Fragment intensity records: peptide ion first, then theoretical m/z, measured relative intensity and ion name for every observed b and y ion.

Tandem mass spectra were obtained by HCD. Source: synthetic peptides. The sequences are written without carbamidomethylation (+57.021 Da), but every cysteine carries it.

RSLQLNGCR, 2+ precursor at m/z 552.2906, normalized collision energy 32
175.119 83 y1
243.145 7 b4²⁺
244.140 7 b2
357.224 15 b3
385.219 8 b7²⁺
392.171 16 y3
485.283 50 b4
506.214 19 y4
598.367 35 b5
619.298 35 y5
712.410 40 b6
747.357 25 y6
769.432 30 b7
860.441 37 y7
929.462 39 b8
947.473 100 y8

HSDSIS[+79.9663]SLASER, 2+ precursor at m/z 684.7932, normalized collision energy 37
175.119 69 y1
225.098 100 b2
304.162 6 y2
340.125 26 b3
391.194 17 y3
427.157 14 b4
462.231 22 y4
540.241 5 b5
575.315 13 y5
662.347 31 y6
829.345 4 y7

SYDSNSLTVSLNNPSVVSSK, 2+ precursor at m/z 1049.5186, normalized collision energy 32
147.113 8 y1
234.145 15 y2
251.103 13 b2
321.177 60 y3
366.130 22 b3
420.245 56 y4
453.162 7 b4
519.314 11 y5
566.304 2 y11²⁺
567.205 8 b5
606.346 5 y6
654.237 16 b6
703.398 84 y7
767.321 6 b7
817.441 24 y8
868.368 5 b8
931.484 42 y9
1044.568 20 y10
1131.600 100 y11
1230.669 37 y12
1331.717 49 y13
1444.801 9 y14
1531.833 5 y15

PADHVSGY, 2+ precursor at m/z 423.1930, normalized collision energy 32
169.097 5 b2
182.081 79 y1
211.095 11 b4²⁺
239.103 40 y2
260.629 9 b5²⁺
284.124 12 b3
304.145 19 b6²⁺
326.135 11 y3
332.656 12 b7²⁺
421.183 100 b4
425.203 1 y4
520.251 16 b5
562.262 5 y5
607.283 6 b6
664.305 8 b7
677.289 3 y6
748.326 11 y7